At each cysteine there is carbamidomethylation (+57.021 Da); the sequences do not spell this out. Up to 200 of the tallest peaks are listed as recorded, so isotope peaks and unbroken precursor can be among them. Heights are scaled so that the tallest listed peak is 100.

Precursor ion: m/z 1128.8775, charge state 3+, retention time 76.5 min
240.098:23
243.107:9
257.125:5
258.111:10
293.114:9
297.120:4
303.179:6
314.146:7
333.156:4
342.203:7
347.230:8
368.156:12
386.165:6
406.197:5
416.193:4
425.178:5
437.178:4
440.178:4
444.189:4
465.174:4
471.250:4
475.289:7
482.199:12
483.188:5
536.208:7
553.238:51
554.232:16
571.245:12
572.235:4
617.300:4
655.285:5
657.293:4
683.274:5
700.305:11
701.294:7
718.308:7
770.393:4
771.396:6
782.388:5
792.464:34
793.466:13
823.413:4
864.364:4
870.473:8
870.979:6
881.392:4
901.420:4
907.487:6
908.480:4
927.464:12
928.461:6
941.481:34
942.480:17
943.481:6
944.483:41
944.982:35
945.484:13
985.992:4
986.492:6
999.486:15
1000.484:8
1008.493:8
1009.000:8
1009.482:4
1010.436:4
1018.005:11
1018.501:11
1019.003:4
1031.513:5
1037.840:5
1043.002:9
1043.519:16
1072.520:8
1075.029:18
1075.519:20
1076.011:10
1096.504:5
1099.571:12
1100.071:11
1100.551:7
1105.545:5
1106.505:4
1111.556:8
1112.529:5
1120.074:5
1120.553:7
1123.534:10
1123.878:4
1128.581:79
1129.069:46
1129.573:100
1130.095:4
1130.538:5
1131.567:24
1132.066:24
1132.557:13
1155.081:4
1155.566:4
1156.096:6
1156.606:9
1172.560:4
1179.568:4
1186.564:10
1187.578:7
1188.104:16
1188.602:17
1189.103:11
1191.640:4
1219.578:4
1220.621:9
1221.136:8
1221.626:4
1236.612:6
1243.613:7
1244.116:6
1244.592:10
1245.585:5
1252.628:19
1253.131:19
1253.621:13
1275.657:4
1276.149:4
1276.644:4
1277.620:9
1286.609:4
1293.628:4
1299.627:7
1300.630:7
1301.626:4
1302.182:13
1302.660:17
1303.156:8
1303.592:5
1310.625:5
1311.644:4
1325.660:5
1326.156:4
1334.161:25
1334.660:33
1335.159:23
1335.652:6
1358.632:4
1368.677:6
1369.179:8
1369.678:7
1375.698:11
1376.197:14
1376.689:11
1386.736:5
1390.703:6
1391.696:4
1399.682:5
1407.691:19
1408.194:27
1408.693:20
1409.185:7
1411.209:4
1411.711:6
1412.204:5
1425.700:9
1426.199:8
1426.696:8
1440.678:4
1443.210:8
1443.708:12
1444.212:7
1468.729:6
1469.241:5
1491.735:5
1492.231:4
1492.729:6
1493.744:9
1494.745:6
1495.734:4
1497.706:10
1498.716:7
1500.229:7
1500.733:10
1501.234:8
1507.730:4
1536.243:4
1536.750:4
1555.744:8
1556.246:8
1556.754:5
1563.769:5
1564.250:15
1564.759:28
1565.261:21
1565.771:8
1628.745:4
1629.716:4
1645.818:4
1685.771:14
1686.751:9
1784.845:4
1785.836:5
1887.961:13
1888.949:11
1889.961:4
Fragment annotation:
mz,ion
347.230,y3 +SLK
475.289,y4 +Q
792.464,y7 +GFI
1563.769,y26++
258.111,b2 +EQ
386.165,b3 +Q
571.245,b5 +NA
718.308,b6 +F
881.392,b7 +Y
1010.436,b8 +E
1236.612,b10 +IL
1302.660,y11-NH3
1008.493,y17-H2O++
1243.613,y21-NH3++
240.098,b2-H2O
368.156,b3-H2O
482.199,b4-H2O
483.188,b4-NH3
553.238,b5-H2O
554.232,b5-NH3
700.305,b6-H2O
701.294,b6-NH3
864.364,b7-NH3
1219.578,b10-NH3
314.146,internal QNA
333.156,internal NAF
406.197,internal YEI
793.466,y7 M+1
1009.000,y17-H2O++ M+1
1244.116,y21-NH3++ M+1
Possible peptides:
1. EQQNAFYEILNM[+15.9949]PNLNEEQRNGFIQSLK selected as M+1 (very likely, 85%)
Theoretical neutral mass: 3382.6252 Da; Share of listed intensity explained: 16%; Bond coverage: 10 of 27; Precursor neutral mass: 3383.611 Da (M+1 peak)

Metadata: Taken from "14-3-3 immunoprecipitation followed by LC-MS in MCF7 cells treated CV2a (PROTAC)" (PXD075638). Species of origin: Homo sapiens. Experimental condition: strain: MCF7; material: cells; extract: pan-14-3-3 immunoprecipitation. The proteins were cleaved with trypsin. Fragmentation by HCD; spectra measured on Orbitrap Exploris 480.